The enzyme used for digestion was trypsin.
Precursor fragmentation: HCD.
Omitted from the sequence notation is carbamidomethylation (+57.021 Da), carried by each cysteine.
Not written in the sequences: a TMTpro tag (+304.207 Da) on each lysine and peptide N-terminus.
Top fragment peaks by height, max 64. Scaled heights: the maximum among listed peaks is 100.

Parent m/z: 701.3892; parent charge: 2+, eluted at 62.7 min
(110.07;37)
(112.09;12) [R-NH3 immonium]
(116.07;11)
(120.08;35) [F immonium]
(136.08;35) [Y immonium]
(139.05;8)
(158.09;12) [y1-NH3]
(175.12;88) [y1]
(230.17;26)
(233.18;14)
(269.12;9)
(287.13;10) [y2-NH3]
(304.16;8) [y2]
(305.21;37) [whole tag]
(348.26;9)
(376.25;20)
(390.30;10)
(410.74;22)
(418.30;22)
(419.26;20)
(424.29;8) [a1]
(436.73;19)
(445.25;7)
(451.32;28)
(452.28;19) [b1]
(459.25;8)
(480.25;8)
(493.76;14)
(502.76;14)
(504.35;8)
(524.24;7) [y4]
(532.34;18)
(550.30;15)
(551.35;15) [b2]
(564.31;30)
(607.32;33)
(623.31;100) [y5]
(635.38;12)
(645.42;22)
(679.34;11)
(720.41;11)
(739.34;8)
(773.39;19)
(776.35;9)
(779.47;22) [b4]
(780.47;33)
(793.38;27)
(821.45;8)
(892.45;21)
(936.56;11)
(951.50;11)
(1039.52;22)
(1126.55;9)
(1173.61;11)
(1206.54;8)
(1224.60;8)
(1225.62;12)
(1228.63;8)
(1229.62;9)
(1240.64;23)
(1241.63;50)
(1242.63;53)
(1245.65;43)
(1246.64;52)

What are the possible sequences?
FVIDVGYER
Probability: 0.99
Lower-ranked matches: none in contention